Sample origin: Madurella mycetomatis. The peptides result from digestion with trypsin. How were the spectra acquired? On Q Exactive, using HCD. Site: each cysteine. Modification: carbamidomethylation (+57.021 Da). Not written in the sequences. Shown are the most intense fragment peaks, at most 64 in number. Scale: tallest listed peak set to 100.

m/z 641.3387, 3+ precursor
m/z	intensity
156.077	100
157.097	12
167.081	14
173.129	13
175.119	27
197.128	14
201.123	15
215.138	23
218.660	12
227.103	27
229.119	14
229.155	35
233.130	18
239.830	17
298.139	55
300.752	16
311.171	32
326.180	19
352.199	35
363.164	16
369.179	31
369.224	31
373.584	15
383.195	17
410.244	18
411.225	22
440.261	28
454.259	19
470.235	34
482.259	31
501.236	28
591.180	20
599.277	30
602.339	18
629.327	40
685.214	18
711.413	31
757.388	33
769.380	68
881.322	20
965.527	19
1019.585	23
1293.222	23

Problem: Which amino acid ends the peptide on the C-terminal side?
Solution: Histidine, i.e. H.

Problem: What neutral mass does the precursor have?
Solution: The m/z less the proton mass (1.00728), all multiplied by 3, is 1920.994 Da.

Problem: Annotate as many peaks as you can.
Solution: 156.077 = y1; 298.139 = b3; 326.180 = y3; 369.179 = b4; 411.225 = PEAL internal; 470.235 = y5; 482.259 = b5; 599.277 = y6; 629.327 = b6; 757.388 = b7; 769.380 = y8

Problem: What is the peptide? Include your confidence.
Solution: APEALFQPSVLGLESGGIH
Confidence in the match: secure